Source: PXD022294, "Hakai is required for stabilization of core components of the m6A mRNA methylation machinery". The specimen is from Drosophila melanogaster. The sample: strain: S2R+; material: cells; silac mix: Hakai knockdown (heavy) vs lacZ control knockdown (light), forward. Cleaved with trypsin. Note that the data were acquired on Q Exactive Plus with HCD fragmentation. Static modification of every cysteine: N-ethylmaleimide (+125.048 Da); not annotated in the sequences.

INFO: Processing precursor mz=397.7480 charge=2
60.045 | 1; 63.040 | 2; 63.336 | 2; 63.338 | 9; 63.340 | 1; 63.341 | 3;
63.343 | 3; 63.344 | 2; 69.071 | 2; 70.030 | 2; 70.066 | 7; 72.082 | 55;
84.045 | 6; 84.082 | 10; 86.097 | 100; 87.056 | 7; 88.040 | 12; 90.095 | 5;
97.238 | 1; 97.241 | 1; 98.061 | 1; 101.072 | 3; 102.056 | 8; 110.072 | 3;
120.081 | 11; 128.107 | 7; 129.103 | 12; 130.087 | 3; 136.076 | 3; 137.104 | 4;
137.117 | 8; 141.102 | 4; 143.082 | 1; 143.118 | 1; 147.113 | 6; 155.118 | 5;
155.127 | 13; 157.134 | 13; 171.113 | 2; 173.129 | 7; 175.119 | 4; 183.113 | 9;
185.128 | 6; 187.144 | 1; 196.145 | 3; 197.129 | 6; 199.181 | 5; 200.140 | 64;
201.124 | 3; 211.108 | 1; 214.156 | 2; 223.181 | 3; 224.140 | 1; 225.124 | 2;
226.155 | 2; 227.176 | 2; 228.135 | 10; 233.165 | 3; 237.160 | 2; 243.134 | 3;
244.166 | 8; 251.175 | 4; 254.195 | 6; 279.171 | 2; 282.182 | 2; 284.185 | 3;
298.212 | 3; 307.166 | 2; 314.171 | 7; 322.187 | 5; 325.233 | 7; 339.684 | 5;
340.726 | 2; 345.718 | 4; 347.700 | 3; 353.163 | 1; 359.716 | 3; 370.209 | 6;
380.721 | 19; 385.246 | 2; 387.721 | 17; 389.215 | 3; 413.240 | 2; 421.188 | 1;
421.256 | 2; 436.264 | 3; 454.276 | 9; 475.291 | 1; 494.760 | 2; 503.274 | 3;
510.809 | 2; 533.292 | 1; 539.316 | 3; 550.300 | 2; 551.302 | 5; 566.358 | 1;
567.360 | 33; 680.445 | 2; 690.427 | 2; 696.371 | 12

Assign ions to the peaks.
155.13 = y1, 254.20 = y2, 325.23 = y3, 454.28 = y4, 567.36 = y5, 284.19 = y5 2+, 680.45 = y6, 340.73 = y6 2+, 228.14 = b2, 137.12 = y1-H2O, 436.26 = y4-H2O, 211.11 = b2-NH3, 87.06 = a1, 200.14 = a2, 143.12 = int(AV-CO), 171.11 = int(AV), 199.18 = int(IL-CO), 225.12 = int(LE-H2O), 227.18 = int(IL), 243.13 = int(LE), 314.17 = int(LEA), 413.24 = int(LEAV), 72.08 = Imm-V, 84.05 = Imm-E-H2O, 86.10 = Imm-L/I, 102.06 = Imm-E

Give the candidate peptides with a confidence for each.
NILEAVK[Label:13C(6)15N(2)] (prob. 0.99)

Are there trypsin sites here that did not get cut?
None.

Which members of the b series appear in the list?
b2.

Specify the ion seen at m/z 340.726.
The identity of the m/z 340.726 peak is y6 2+: the last 6 residues (ILEAVK), charge 2+.